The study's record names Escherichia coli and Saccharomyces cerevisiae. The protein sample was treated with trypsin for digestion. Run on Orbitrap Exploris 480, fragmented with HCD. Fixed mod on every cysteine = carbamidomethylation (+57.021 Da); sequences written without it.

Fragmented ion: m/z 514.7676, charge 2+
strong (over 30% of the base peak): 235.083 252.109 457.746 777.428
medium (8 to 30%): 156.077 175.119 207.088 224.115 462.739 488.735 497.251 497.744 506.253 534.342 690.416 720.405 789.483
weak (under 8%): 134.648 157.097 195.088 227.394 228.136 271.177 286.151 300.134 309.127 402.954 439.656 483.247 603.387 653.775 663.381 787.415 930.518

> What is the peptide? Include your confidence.
#1 NHGGEFVLR	confident

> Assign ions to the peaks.
y1	175.12
y4	534.34
y5	663.38
y6	720.41
y7	777.43
y8++	457.75
b2	252.11
b3	309.13
y2-NH3	271.18
b2-NH3	235.08
a2	224.12
parent-NH3++	506.25
int HG	195.09

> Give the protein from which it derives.
Glutamate--tRNA ligase (gltX, Q8XBN2, Escherichia coli), residues 32 to 40.

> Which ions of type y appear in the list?
y1, y4, y5, y6, y7 and y8.

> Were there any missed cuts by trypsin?
No site was missed.

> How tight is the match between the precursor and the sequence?
The computed m/z is 514.7672; the error is therefore +0.7 ppm.